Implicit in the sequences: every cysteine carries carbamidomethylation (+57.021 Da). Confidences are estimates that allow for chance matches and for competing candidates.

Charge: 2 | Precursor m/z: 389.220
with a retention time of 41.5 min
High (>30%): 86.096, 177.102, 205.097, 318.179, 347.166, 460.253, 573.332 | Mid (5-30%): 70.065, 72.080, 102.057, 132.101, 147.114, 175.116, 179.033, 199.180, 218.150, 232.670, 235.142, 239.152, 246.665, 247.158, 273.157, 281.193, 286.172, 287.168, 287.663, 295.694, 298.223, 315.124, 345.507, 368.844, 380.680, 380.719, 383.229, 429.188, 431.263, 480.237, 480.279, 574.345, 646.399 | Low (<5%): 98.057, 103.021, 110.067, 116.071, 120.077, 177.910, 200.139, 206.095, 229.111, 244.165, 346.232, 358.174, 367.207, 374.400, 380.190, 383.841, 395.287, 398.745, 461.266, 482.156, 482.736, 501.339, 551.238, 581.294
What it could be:
1. GFILGDR	fair
Neutral mass: 776.425 Da
Fragment annotation:
y1: 175.116
y3: 347.166
y4: 460.253
y5: 573.332
y5(2+): 287.168
b2: 205.097
b3: 318.179
b4: 431.263
a2: 177.102
immonium L/I: 86.096

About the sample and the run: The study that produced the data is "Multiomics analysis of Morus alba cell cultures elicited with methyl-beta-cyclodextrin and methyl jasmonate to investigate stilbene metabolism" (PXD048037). Sample species: Morus alba. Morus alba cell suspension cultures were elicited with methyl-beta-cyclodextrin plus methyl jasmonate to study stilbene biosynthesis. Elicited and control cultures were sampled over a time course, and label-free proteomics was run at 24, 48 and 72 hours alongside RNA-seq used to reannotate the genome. Sample details: material: suspension culture cells; extract: total protein, phenol extraction, tryptic digest. The proteins had been digested by trypsin. Fragment spectra were generated by CID and measured on 6550 iFunnel Q-TOF LC/MS.